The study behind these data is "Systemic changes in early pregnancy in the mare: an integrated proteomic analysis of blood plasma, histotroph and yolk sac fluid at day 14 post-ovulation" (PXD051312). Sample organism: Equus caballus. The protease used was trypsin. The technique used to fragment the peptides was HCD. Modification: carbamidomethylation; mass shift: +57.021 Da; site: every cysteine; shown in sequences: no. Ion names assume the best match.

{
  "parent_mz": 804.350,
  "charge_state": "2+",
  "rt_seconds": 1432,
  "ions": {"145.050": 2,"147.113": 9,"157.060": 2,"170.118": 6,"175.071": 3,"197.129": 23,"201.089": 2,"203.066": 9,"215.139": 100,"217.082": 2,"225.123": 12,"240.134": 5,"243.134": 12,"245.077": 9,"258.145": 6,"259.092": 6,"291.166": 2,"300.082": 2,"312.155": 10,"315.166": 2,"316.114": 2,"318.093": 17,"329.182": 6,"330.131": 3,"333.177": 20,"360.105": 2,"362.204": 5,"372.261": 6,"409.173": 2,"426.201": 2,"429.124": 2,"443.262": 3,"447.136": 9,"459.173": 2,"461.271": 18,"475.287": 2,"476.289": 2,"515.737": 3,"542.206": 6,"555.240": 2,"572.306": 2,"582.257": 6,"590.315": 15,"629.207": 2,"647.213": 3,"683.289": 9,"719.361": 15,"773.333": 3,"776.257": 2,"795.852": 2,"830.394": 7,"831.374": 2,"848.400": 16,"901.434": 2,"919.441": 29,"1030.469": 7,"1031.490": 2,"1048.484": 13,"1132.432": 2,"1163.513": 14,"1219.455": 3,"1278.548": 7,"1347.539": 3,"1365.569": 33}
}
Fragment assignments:
147.113  y1
175.071  SD-CO internal
201.089  EA internal
203.066  SD internal
215.139  a2
217.082  DE-CO internal
225.123  b2-H2O
243.134  b2
245.077  DE internal
258.145  y2-H2O
259.092  EE internal
300.082  SDD-H2O internal
312.155  b3-H2O
315.166  y3-H2O
316.114  DEA internal
318.093  SDD internal
330.131  EAE internal
333.177  y3
360.105  DDE internal
443.262  y4-H2O
447.136  SDDE internal
459.173  EAEE internal
461.271  y4
515.737  y9-H2O 2+
542.206  b5-H2O
572.306  y5-H2O
582.257  y10 2+
590.315  y5
683.289  y12 2+
719.361  y6
830.394  y7-H2O
831.374  y7-NH3
848.400  y7
901.434  y8-H2O
919.441  y8
1030.469  y9-H2O
1048.484  y9
1163.513  y10
1278.548  y11
1347.539  y12-H2O
1365.569  y12
Likeliest peptide: EISDDEAEEEKGEK, 99%
Elemental formula: C64H102N16O32 | Explained intensity: 84% | Cleavages seen: 11 of 13 | Observed mass: 1606.685 Da